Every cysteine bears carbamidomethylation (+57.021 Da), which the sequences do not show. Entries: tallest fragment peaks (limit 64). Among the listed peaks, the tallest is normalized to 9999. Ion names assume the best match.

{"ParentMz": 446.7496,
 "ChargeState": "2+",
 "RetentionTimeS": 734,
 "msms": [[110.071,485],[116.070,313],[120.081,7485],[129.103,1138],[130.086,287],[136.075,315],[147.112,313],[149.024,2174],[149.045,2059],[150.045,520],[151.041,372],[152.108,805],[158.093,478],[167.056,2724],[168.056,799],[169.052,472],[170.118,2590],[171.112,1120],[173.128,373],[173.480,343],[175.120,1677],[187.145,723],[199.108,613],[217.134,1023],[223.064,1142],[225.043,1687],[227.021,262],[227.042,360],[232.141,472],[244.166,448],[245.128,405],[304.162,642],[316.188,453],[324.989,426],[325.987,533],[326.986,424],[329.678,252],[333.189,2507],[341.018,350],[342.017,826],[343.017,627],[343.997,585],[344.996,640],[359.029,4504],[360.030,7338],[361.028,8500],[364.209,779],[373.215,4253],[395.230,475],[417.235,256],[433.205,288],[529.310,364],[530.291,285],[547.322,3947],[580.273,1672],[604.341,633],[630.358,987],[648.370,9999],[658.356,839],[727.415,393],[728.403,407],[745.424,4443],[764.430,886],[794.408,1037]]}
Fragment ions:
- 120.081: F immonium
- 158.093: y1-NH3
- 171.112: internal PT-CO
- 175.120: y1
- 199.108: internal PT
- 217.134: a2
- 232.141: y2
- 245.128: b2
- 316.188: internal TK(+86.04)
- 333.189: y3
- 364.209: y6-H2O 2+
- 373.215: y6 2+
- 417.235: internal TK(+86.04)T
- 529.310: y4-H2O
- 530.291: y4-NH3
- 547.322: y4
- 630.358: y5-H2O
- 648.370: y5
- 727.415: y6-H2O
- 728.403: y6-NH3
- 745.424: y6
Candidate: FPTK(+86.04)TGR, probability 90%
Modifications: hydroxyisobutyrylation on K4 | Error: +3.6 ppm | Stretches of unproven order: none

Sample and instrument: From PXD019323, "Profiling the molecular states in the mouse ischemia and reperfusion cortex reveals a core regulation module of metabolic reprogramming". The sample is from Mus musculus. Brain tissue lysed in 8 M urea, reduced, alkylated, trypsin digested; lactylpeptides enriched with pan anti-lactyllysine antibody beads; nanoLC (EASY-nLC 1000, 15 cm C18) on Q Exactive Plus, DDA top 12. Digestion of the proteins employed trypsin. The measurements used Q Exactive Plus as the mass spectrometer and HCD for fragmentation.